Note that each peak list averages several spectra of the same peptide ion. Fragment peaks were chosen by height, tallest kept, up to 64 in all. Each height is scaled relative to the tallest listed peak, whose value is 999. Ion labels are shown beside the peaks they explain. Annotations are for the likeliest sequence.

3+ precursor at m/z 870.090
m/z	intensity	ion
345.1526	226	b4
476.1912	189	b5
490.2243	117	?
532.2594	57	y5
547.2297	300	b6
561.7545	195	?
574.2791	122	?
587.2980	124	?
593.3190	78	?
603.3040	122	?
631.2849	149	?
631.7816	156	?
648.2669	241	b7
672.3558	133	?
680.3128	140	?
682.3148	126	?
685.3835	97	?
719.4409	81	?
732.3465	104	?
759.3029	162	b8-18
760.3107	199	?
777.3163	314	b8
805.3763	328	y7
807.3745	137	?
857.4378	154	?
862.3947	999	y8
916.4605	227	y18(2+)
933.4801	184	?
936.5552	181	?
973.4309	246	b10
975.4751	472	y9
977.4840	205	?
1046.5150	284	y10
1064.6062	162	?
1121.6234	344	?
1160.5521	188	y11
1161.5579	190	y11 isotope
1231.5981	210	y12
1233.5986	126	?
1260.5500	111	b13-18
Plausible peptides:
  AAMAMATEPVFASVANALGC[+57.0215]LDNVGK	99%
Mods: carbamidomethylation on C20
Chemical formula: C111H182N30O36S3
Share of listed intensity explained: 58%

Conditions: Organism of origin: Zea mays. Fragmented by CID.